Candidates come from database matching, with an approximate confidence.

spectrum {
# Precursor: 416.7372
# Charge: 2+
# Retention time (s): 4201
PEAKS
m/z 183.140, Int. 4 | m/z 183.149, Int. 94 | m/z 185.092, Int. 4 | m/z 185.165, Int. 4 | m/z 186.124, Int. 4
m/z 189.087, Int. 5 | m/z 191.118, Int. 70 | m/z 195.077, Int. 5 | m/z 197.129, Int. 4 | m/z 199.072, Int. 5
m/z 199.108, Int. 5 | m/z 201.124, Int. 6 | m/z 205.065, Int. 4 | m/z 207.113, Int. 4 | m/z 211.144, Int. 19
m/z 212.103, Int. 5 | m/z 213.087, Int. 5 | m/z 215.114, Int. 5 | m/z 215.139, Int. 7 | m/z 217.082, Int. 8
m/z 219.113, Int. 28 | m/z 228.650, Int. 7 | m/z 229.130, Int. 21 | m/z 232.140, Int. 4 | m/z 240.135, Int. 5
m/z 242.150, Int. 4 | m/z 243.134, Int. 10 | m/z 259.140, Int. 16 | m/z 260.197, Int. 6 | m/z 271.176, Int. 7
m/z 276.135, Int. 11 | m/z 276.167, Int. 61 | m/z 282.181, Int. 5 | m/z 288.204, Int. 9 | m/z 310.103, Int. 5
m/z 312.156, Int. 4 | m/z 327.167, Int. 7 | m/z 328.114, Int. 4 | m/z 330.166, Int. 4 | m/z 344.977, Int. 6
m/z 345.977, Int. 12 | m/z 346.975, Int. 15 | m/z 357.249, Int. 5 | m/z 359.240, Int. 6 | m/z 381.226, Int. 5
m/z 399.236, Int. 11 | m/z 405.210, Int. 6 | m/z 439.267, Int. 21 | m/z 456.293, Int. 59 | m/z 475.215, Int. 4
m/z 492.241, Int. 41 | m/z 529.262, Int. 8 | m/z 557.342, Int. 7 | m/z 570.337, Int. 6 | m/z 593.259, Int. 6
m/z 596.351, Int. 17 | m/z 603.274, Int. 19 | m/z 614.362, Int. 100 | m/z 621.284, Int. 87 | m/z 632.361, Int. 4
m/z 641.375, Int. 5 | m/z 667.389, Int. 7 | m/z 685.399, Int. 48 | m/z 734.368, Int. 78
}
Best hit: FAGTPALR, 0.99
PTMs: none; Monoisotopic mass: 831.4603 Da; Source protein: Iron-sulfur cluster-binding protein (CT0322, Q8KFK4); Residues: 284-291; Species: Chlorobaculum tepidum; Measured neutral mass: 831.460 Da
Annotation: 288.20 [y2], 359.24 [y3], 456.29 [y4], 228.65 [y4 2+], 557.34 [y5], 614.36 [y6], 685.40 [y7], 219.11 [b2], 276.14 [b3], 271.18 [y2-NH3], 439.27 [y4-NH3], 596.35 [y6-H2O], 667.39 [y7-H2O], 191.12 [a2], 282.18 [int(PAL)], 327.17 [int(AGTP)]

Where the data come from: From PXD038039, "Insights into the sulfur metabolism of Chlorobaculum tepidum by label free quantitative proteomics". Sample origin: Chlorobaculum tepidum TLS. The sample: material: whole cell lysate; time: 40 hours post incubation. The peptides result from digestion with trypsin. The fragments were produced by HCD.